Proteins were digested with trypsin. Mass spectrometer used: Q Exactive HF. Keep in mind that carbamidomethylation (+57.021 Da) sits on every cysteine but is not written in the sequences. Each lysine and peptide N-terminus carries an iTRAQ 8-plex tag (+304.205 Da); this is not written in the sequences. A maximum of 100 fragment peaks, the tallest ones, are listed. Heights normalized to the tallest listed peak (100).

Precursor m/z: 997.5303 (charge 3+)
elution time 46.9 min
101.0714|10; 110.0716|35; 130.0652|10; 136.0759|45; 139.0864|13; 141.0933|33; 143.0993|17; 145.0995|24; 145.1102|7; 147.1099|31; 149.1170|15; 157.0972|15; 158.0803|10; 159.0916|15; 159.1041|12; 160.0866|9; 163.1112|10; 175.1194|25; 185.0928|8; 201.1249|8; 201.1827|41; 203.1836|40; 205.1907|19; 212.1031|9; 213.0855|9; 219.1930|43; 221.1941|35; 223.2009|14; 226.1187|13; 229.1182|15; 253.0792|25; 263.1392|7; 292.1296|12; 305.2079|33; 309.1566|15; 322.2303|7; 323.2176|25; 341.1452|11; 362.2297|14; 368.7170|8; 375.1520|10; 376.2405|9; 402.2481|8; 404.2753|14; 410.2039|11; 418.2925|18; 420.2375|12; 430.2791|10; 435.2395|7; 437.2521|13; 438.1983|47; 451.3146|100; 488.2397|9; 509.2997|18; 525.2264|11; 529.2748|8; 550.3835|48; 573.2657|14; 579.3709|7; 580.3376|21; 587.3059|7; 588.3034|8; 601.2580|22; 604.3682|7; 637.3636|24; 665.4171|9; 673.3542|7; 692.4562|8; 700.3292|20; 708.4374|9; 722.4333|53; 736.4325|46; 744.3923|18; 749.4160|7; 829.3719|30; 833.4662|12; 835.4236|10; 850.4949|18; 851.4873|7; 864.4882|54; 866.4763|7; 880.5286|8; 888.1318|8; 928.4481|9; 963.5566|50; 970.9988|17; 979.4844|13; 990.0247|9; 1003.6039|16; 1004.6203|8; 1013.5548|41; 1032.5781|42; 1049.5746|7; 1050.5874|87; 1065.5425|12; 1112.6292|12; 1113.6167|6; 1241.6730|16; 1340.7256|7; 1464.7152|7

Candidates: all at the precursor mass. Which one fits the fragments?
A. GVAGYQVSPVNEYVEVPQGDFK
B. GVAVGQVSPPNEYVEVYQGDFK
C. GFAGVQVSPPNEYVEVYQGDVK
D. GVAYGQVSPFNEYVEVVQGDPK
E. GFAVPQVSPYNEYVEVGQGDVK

GFAGVQVSPPNEYVEVYQGDVK, candidate C.

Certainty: 0.99
What each peak is: {"101.0714": "imm Q", "136.0759": "imm Y", "309.1566": "int(PPN)", "341.1452": "int(PNE)", "362.2297": "b1", "438.1983": "int(PPNE)", "451.3146": "y1", "509.2997": "b2", "550.3835": "y2", "580.3376": "b3", "601.2580": "int(PPNEY)", "637.3636": "b4", "665.4171": "y3", "700.3292": "int(PPNEYV)", "708.4374": "a5", "722.4333": "y4", "736.4325": "b5", "833.4662": "y5-NH3", "850.4949": "y5", "864.4882": "b6", "963.5566": "b7", "970.9988": "y14++", "1013.5548": "y6", "1032.5781": "b8-H2O", "1050.5874": "b8", "1112.6292": "y7", "1241.6730": "y8", "1340.7256": "y9"}